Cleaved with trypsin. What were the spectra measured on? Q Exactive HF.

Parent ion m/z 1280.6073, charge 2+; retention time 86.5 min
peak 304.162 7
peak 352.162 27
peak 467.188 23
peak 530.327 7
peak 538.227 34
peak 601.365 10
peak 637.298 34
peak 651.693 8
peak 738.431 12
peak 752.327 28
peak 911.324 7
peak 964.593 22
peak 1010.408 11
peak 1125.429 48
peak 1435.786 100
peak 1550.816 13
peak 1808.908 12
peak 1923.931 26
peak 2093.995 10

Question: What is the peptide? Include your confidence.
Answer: DVHDAVDEEDPTSADLLHAIIER (prob. 99%)

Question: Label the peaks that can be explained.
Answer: y13 at 1435.786, b10 at 1125.429, b5 at 538.227, b6 at 637.298, b7 at 752.327, b3 at 352.162, y17 at 1923.931, b4 at 467.188, y8 at 964.593, y14 at 1550.816, y16 at 1808.908, y6 at 738.431, b9 at 1010.408, y5 at 601.365, y2 at 304.162, y4 at 530.327

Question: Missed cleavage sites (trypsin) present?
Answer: No missed sites.

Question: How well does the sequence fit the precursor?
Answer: The m/z should be 1280.6117 in theory, so the error is -3.5 ppm.

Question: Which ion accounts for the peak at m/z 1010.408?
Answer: Ion: b9. m/z: 1010.408. Corresponds to the first 9 residues (DVHDAVDEE), charge 1+.